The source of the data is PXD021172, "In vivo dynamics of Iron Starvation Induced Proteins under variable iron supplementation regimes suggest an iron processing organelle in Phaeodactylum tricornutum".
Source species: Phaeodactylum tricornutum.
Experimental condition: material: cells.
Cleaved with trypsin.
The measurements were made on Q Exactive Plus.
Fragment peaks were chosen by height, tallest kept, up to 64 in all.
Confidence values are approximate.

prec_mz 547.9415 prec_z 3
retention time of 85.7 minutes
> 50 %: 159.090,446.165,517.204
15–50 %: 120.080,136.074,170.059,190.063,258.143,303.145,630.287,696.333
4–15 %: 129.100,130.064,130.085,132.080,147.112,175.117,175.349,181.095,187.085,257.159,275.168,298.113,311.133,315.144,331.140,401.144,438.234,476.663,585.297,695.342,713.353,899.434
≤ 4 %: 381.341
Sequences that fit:
- (+57.02)-C(+57.02)LDALLWQFYQK [0.75]
What each peak is: {"immonium F": 120.080, "y1-H2O+": 129.100, "y1-NH3+": 130.085, "immonium Y": 136.074, "y1+": 147.112, "immonium W": 159.090, "a1+": 190.063, "y2-H2O+": 257.159, "y2-NH3+": 258.143, "y2+": 275.168, "a2+": 303.145, "internal-WQ": 315.144, "b2+": 331.140, "y3+": 438.234, "b3+": 446.165, "b4+": 517.204, "y4+": 585.297, "b5+": 630.287, "y5-NH3+": 696.333, "y5+": 713.353, "y6+": 899.434}